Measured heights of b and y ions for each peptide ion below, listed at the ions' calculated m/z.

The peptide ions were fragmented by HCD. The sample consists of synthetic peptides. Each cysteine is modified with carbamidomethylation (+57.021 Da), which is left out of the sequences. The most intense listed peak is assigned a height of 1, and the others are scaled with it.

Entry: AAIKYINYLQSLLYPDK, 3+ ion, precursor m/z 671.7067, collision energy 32
143.081,0.05 [b2]
147.113,0.10 [y1]
256.166,0.03 [b3]
262.140,0.10 [y2]
359.193,1.00 [y3]
384.261,0.03 [b4]
387.729,0.07 [b7++]
469.261,0.06 [b8++]
522.256,0.46 [y4]
525.803,0.04 [b9++]
547.324,0.07 [b5]
589.832,0.02 [b10++]
633.348,0.05 [b11++]
635.340,0.22 [y5]
660.408,0.13 [b6]
748.424,0.10 [y6]
774.451,0.45 [b7]
835.456,0.35 [y7]
937.514,0.42 [b8]
963.515,0.28 [y8]
1050.598,0.09 [b9]
1076.599,0.04 [y9]
1265.689,0.01 [b11]

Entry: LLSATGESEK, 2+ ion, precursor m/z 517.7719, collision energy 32
147.113,0.02 [y1]
227.175,0.20 [b2]
276.155,0.02 [y2]
314.207,0.03 [b3]
363.187,0.09 [y3]
492.230,0.02 [y4]
549.251,0.09 [y5]
650.299,0.16 [y6]
721.336,0.12 [y7]
808.368,1.00 [y8]
921.452,0.11 [y9]

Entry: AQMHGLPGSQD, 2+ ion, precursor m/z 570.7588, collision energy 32
134.045,0.07 [y1]
200.103,0.08 [b2]
262.103,0.10 [y2]
349.135,0.05 [y3]
396.695,0.06 [b8++]
440.211,0.15 [b9++]
503.210,0.51 [y5]
525.224,0.32 [b5]
638.308,1.00 [b6]
735.361,0.04 [b7]
792.382,0.25 [b8]
879.414,0.13 [b9]

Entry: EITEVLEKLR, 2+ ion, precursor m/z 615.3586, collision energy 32
175.119,0.42 [y1]
243.134,0.13 [b2]
288.203,0.18 [y2]
344.182,0.06 [b3]
379.250,0.12 [y6++]
416.298,0.23 [y3]
443.771,0.09 [y7++]
473.224,0.11 [b4]
494.295,0.48 [y8++]
545.341,0.43 [y4]
550.837,0.15 [y9++]
572.293,0.18 [b5]
658.425,0.79 [y5]
757.493,0.59 [y6]
886.536,0.42 [y7]
987.583,1.00 [y8]

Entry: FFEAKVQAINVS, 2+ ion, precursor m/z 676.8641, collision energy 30
106.050,0.13 [y1]
205.118,0.64 [y2]
295.144,1.00 [b2]
319.161,0.15 [y3]
424.187,0.35 [b3]
425.727,0.07 [b7++]
461.245,0.40 [b8++]
495.224,0.25 [b4]
517.787,0.12 [b9++]
574.809,0.28 [b10++]
623.319,0.26 [b5]
624.343,0.49 [b11++]
722.387,0.40 [b6]
850.446,0.35 [b7]
858.504,0.09 [y8]
921.483,0.90 [b8]
929.541,0.10 [y9]
1034.567,0.63 [b9]
1058.584,0.21 [y10]
1148.610,0.56 [b10]

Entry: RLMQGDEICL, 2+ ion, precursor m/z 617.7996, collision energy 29
132.102,0.07 [y1]
270.192,0.01 [b2]
292.133,0.66 [y2]
351.174,0.02 [b6++]
401.233,0.05 [b3]
405.217,0.03 [y3]
415.695,0.04 [b7++]
472.237,0.02 [b8++]
529.292,0.07 [b4]
552.252,0.02 [b9++]
586.313,0.02 [b5]
701.340,0.15 [b6]
830.383,0.86 [b7]
943.467,1.00 [b8]
1103.497,0.12 [b9]

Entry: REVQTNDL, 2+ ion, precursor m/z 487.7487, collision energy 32
132.102,0.32 [y1]
247.129,0.29 [y2]
257.143,0.06 [b4++]
286.151,0.17 [b2]
307.666,0.02 [b5++]
361.172,0.02 [y3]
385.219,0.66 [b3]
422.201,0.13 [b7++]
462.219,0.02 [y4]
513.278,1.00 [b4]
614.326,0.28 [b5]
728.369,0.43 [b6]
843.396,0.77 [b7]

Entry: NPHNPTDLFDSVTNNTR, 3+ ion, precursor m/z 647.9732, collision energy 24
175.119,0.02 [y1]
212.103,0.01 [b2]
276.167,0.03 [y2]
303.154,0.05 [y5++]
331.156,0.02 [b6++]
349.162,0.02 [b3]
352.688,0.04 [y6++]
388.670,0.09 [b7++]
390.210,0.05 [y3]
396.204,0.03 [y7++]
445.212,0.22 [b8++]
453.717,0.03 [y8++]
463.205,0.04 [b4]
504.252,0.21 [y4]
518.746,0.16 [b9++]
527.252,0.05 [y9++]
576.259,0.19 [b10++]
583.794,0.01 [y10++]
605.300,1.00 [y5]
619.775,0.17 [b11++]
661.305,0.04 [b6]
669.310,0.03 [b12++]
704.369,0.17 [y6]
719.833,0.04 [b13++]
776.332,0.11 [b7]
791.401,0.22 [y7]
889.416,0.28 [b8]
906.428,0.30 [y8]
1036.485,0.06 [b9]
1053.496,0.07 [y9]
1151.512,0.03 [b10]
1238.544,0.03 [b11]

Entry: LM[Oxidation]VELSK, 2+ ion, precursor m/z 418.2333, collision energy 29
147.113,0.19 [y1]
234.145,0.37 [y2]
261.127,0.37 [b2]
347.229,0.33 [y3]
360.195,0.06 [b3]
361.691,0.04 [y6++]
476.271,0.24 [y4]
489.238,0.09 [b4]
575.340,1.00 [y5]
602.322,0.01 [b5]
722.375,0.62 [y6]

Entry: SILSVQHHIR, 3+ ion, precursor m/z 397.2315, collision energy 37
175.119,0.54 [y1]
201.123,0.48 [b2]
213.135,0.03 [y3++]
281.664,0.27 [y4++]
288.203,0.39 [y2]
345.693,0.05 [y5++]
395.228,0.10 [y6++]
425.262,0.81 [y3]
438.744,0.24 [y7++]
495.286,0.04 [y8++]
562.321,1.00 [y4]
690.379,0.65 [y5]
789.448,0.25 [y6]
876.480,0.23 [y7]

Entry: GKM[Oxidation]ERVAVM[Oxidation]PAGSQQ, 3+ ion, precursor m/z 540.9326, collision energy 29
147.076,1.00 [y1]
186.124,0.08 [b2]
275.135,0.04 [y2]
333.159,0.01 [b3]
362.167,0.01 [y3]
394.708,0.03 [b7++]
444.242,0.09 [b8++]
517.760,0.81 [b9++]
566.286,0.09 [b10++]
587.278,0.04 [y6]
601.805,0.48 [b11++]
630.315,0.50 [b12++]
673.831,0.38 [b13++]
717.371,0.02 [b6]
737.861,0.31 [b14++]
788.408,0.04 [b7]
887.477,0.11 [b8]
1034.512,0.30 [b9]
1202.602,0.01 [b11]

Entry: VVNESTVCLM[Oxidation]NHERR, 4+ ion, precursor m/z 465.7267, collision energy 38
166.114,0.05 [y2++]
175.119,1.00 [y1]
199.144,0.43 [b2]
299.164,0.03 [y4++]
313.187,0.24 [b3]
331.220,0.49 [y2]
356.186,0.19 [y5++]
377.843,0.05 [y8+++]
429.704,0.19 [y6++]
442.230,0.24 [b4]
460.263,0.05 [y3]
486.246,0.38 [y7++]
529.262,0.05 [b5]
566.261,1.00 [y8++]
615.795,0.27 [y9++]
630.309,0.08 [b6]
666.319,0.19 [y10++]
700.818,0.05 [b12++]
709.835,0.16 [y11++]
711.365,0.08 [y5]